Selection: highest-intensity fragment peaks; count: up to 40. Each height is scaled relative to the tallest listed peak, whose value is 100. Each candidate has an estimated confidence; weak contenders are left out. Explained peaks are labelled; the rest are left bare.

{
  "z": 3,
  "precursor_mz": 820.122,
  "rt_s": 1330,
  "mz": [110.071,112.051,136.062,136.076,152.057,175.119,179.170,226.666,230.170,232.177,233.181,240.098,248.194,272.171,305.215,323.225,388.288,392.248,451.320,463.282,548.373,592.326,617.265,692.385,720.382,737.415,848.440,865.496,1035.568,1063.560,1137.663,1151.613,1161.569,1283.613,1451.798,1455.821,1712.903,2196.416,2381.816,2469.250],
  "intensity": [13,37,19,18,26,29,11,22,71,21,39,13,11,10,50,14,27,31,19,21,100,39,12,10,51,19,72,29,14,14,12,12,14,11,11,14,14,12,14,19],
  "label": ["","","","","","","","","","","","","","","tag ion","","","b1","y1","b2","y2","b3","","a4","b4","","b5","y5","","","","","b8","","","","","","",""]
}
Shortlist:
1. [TMTpro]-SAEQQPSEK[TMTpro]STEPK[TMTpro] | near certain
Calculated monoisotopic mass: 2457.3533 Da; Intensity explained: 44%; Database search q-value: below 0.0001; Species: Homo sapiens

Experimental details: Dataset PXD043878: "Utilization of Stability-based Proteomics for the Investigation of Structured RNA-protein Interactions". Sample source (organism): Homo sapiens. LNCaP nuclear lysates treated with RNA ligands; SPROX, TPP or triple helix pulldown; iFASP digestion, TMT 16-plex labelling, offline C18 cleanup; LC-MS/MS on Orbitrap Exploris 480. Experimental condition: strain: LNCaP; material: nuclear lysate. Digestion protease: trypsin. The instrument in this experiment was Orbitrap Exploris 480; ions were fragmented by HCD.